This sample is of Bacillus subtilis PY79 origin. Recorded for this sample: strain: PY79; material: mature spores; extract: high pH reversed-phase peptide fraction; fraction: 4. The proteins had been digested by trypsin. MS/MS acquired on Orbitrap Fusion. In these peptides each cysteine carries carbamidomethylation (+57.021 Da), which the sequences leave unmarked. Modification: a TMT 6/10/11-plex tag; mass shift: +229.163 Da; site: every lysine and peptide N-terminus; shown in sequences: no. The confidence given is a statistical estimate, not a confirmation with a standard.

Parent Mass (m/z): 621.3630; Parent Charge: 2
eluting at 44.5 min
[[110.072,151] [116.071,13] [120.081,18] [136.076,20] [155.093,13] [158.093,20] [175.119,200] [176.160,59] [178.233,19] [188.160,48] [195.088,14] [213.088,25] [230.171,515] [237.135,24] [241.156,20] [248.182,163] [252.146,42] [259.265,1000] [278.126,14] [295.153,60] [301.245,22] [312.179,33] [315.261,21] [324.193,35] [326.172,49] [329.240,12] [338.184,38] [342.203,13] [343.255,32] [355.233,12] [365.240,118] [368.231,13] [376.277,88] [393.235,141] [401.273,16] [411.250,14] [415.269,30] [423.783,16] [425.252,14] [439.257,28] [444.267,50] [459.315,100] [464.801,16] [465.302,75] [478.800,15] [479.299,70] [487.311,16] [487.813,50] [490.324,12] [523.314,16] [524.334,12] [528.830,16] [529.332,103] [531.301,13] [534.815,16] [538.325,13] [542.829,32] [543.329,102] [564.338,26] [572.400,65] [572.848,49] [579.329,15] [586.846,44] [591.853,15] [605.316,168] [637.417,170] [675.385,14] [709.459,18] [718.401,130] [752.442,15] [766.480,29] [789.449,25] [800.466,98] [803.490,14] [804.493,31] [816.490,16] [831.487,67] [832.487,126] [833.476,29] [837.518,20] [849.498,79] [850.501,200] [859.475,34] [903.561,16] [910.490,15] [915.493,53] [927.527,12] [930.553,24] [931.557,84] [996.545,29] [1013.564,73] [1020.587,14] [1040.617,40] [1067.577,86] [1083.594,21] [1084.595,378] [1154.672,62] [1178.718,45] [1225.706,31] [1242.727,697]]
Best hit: YPDLIVHR
ID confidence: 0.99
Mods: only the fixed ones
Calculated mass: 1240.7131 Da
Precursor error: -1.3 ppm
Matched intensity: 29%
From protein: Ribonuclease R (rnr, O32231)
Precursor neutral mass: 1240.711 Da
Order taken from the database: none
Ions assigned:
imm. H	110.072
imm. Y	136.076
y1-NH3	158.093
y1	175.119
tag ion	230.171
y2-NH3	295.153
y2	312.179
internal PDL	326.172
internal DLI	342.203
a1	365.240
b1	393.235
y3	411.250
y7²⁺	425.252
internal PDLI	439.257
y4	524.334
internal PDLIV	538.325
b3	605.316
y5	637.417
internal PDLIVH	675.385
b4	718.401
y6	752.442
a5	803.490
b5	831.487
y7	849.498
b6	930.553